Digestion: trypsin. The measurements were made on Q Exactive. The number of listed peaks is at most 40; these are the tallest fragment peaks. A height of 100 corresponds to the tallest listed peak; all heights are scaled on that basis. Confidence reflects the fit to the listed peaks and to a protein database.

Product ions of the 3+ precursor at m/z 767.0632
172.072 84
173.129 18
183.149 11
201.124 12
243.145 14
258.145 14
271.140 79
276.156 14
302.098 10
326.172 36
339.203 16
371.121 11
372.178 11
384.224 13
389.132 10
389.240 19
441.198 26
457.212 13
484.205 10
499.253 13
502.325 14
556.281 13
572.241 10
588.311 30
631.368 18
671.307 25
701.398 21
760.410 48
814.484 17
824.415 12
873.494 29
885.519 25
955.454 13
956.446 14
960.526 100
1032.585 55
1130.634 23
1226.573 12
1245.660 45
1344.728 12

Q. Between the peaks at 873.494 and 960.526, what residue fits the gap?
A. The peaks are 87.032 apart, matching serine (S) with residue mass 87.032.

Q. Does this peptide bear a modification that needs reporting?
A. No modification to report.

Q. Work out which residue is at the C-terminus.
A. K, that is, lysine.

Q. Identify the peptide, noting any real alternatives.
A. GNVIDPLDMVDGISLEELLEK (almost certain)

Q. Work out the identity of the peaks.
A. 276.156 -> y2, 389.240 -> y3, 502.325 -> y4, 631.368 -> y5, 760.410 -> y6, 873.494 -> y7, 960.526 -> y8, 1130.634 -> y10, 1245.660 -> y11, 1344.728 -> y12, 172.072 -> b2, 271.140 -> b3, 384.224 -> b4, 499.253 -> b5, 824.415 -> b8, 955.454 -> b9, 1226.573 -> b12, 258.145 -> y2-H2O, 243.145 -> a3, 173.129 -> int IS-CO, 201.124 -> int IS, 326.172 -> int IDP, 372.178 -> int LEE, 441.198 -> int DPLD, 457.212 -> int PLDM, 556.281 -> int PLDMV, 671.307 -> int PLDMVD, 956.446 -> b9 iso1

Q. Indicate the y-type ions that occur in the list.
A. y2, y3, y4, y5, y6, y7, y8, y10, y11 and y12.

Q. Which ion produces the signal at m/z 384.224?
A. That peak, m/z 384.224, is b4: the first 4 residues (GNVI), charge 1+.

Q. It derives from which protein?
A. Valine--tRNA ligase (valS, Q7MZ25), residues 574 to 594.

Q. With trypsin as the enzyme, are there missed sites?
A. Zero.